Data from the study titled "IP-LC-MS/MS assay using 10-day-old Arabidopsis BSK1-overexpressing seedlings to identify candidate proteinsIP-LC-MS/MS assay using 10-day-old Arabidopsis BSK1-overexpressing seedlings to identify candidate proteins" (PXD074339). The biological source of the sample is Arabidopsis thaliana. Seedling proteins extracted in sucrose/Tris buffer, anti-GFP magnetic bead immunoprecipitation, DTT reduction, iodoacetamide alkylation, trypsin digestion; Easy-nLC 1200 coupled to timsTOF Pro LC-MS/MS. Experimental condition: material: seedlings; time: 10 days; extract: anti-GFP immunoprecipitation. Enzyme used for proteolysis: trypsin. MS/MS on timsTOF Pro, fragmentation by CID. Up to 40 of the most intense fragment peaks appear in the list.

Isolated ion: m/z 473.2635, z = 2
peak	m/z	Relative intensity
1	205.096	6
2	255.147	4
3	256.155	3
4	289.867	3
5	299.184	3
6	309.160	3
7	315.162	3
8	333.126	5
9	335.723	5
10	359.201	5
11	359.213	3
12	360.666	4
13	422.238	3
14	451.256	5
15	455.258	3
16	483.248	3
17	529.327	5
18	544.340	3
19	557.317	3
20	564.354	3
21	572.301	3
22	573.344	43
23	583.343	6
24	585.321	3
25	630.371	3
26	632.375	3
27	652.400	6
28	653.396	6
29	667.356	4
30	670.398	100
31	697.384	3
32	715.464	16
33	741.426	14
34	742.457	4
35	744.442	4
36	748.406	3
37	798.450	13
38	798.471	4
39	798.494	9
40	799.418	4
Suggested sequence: FGAPTLSPR (99%)
Mods: none | Calculated mass: 944.5080 Da | Intensity explained: 58% | Bonds covered: 5 of 8 | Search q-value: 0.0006
Explained peaks: y6 = 670.398, y5 = 573.344, y7 = 741.426, y8 = 798.450, b2 = 205.096, y3 = 359.201, y2-NH3 = 255.147, y4-NH3 = 455.258